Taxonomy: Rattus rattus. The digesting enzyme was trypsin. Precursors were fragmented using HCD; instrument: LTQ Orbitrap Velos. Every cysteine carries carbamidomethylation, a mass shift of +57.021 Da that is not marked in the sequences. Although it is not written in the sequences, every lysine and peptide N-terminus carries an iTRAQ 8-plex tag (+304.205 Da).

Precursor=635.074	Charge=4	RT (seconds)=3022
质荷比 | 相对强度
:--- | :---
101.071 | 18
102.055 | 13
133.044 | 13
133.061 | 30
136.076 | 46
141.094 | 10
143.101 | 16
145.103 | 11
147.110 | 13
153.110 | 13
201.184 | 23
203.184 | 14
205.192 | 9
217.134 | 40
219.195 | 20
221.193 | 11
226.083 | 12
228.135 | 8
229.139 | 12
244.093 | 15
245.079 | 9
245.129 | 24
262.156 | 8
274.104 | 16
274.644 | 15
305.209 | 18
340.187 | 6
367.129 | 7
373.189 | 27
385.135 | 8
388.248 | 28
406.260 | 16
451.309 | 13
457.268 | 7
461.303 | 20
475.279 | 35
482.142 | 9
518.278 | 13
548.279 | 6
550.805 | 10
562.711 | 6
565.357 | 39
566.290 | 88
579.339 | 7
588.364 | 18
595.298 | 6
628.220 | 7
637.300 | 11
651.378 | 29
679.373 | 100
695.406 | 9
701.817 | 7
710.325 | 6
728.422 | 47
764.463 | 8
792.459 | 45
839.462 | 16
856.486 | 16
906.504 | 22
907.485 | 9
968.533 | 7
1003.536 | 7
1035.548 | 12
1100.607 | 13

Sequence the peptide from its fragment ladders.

Converting the precursor at m/z 635.074 (4+) to neutral mass gives 2536.267 Da.

With water plus a proton (19.018) as the starting point, the y ladder from the C-terminus reads:
y1 133.061: +114.043 = N
y2 565.357: +432.296 = K(+304.21)
y3 728.422: +163.065 = Y
y4 856.486: +128.064 = Q
y5 1003.536: +147.050 = F
y6 1100.607: +97.071 = P
Mass difference, last y ion to MH+: 1436.67 = a stretch that the mass alone does not identify

b series from the N-terminal end, starting value H+ (1.007):
b1 406.260: +405.253 = T with the terminal +304.21
b2 566.290: +160.030 = C(+57.02)
b3 679.373: +113.083 = L/I
b4 792.459: +113.086 = L/I
b5 906.504: +114.045 = N
b6 1035.548: +129.044 = E

Between the cleavages of b 1035.548 and y 1100.607, by the precursor mass: 402.13 = a stretch that the mass alone does not identify

These singly charged ions give only part of the sequence: TCLLNE[402.13 Da]PFQYKN. Leu and Ile weigh the same, so both are written L.

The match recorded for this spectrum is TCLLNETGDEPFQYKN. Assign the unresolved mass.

402.13: TGDE, 402.139 by calculation
Whole peptide: calculated 2536.273 Da, measured 2536.267.

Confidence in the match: firm, 99%
Ions assigned: imm. Q 101.07; imm. E 102.06; imm. C(cam) 133.04; y1 133.06; imm. Y 136.08; internal PF-28 217.13; internal NE-18 226.08; internal LN 228.14; internal NE 244.09; internal DE 245.08; internal PF 245.13; internal TGD 274.10; cleaved tag 305.21; internal PFQ 373.19; b1 406.26; b2-18 548.28; y6^2+ 550.81; y2 565.36; b2 566.29; a3 651.38; b3 679.37; y3 728.42; a4 764.46; b4 792.46; y4-17 839.46; y4 856.49; b5 906.50; y5 1003.54; b6 1035.55; y6 1100.61